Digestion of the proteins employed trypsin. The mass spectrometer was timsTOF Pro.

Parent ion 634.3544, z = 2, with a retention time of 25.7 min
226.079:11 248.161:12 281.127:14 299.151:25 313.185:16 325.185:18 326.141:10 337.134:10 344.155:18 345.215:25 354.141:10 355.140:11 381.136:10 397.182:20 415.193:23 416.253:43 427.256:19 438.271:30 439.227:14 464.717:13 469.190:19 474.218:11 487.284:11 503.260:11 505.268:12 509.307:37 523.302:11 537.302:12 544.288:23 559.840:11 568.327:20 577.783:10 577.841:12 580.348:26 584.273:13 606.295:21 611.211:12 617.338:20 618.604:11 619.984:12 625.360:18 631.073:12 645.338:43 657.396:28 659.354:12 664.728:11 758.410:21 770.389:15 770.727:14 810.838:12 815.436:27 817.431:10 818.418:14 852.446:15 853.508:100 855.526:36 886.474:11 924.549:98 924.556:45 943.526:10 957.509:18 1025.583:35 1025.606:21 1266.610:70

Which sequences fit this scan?
NQTAPVQLAPTK, probability 99%

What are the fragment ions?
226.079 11 b(2)-NH3+
248.161 12 y(2)+
281.127 14 unassigned
299.151 25 unassigned
313.185 16 internal QLA
325.185 18 internal PVQ
326.141 10 b(3)-H2O+
337.134 10 unassigned
344.155 18 b(3)+
345.215 25 y(3)+
354.141 10 unassigned
355.140 11 unassigned
381.136 10 unassigned
397.182 20 b(4)-H2O+
415.193 23 b(4)+
416.253 43 y(4)+
427.256 19 y(8)++
438.271 30 internal PVQL
439.227 14 unassigned
464.717 13 unassigned
469.190 19 unassigned
474.218 11 unassigned
487.284 11 unassigned
503.260 11 unassigned
505.268 12 unassigned
509.307 37 internal PVQLA
523.302 11 unassigned
537.302 12 unassigned
544.288 23 unassigned
559.840 11 unassigned
568.327 20 y(11)-H2O++
577.783 10 unassigned
577.841 12 unassigned
580.348 26 unassigned
584.273 13 unassigned
606.295 21 unassigned
611.211 12 unassigned
617.338 20 unassigned
618.604 11 unassigned
619.984 12 unassigned
625.360 18 precursor-H2O++
631.073 12 unassigned
645.338 43 unassigned
657.396 28 y(6)+
659.354 12 unassigned
664.728 11 unassigned
758.410 21 unassigned
770.389 15 unassigned
770.727 14 unassigned
810.838 12 unassigned
815.436 27 unassigned
817.431 10 unassigned
818.418 14 unassigned
852.446 15 b(8)+
853.508 100 y(8)+
855.526 36 unassigned
886.474 11 unassigned
924.549 98 y(9)+
924.556 45 unassigned
943.526 10 unassigned
957.509 18 unassigned
1025.583 35 unassigned
1025.606 21 y(10)+
1266.610 70 unassigned

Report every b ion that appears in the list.
b3, b4 and b8.